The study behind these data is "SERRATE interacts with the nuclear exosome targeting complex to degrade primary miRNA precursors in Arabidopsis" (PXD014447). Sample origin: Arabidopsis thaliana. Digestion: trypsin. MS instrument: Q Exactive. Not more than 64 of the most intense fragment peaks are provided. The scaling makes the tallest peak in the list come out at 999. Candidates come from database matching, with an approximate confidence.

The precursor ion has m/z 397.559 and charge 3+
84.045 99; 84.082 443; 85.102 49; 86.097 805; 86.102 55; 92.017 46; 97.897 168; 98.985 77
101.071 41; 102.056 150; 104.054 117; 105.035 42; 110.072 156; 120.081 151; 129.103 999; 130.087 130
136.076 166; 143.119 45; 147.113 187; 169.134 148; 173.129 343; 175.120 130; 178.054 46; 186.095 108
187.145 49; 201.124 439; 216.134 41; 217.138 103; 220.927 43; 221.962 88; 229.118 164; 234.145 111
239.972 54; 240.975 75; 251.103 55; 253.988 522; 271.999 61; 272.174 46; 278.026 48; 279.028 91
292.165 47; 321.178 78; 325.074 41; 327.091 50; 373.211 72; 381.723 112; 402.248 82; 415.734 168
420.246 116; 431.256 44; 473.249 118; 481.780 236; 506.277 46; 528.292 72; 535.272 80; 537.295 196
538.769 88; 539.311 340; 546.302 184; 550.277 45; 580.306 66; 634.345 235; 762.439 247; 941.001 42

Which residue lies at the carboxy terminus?
K (lysine).

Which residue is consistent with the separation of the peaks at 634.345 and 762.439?
The gap comes to 128.094. The residue that fits is lysine (K), residue mass 128.095.

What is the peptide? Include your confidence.
VETVKVDVSSK (very strong)

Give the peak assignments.
129.103 -> y1-18, 84.082 -> imm(K-17), 201.124 -> a2, 762.439 -> y7, 481.780 -> y9^2+, 634.345 -> y6, 537.295 -> y10-18^2+, 147.113 -> y1, 546.302 -> y10^2+, 229.118 -> b2, 102.056 -> imm(E), 130.087 -> y1-17, 420.246 -> y4, 381.723 -> y7^2+, 234.145 -> y2, 84.045 -> imm(E-18), 535.272 -> y5, 321.178 -> y3, 373.211 -> y7-17^2+, 431.256 -> y8^2+, 216.134 -> y2-18

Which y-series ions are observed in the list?
y1, y2, y3, y4, y5, y6, y7, y8, y9 and y10.

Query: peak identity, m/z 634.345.
The ion y6 gives the peak at m/z 634.345; it corresponds to the last 6 residues (VDVSSK), charge 1+.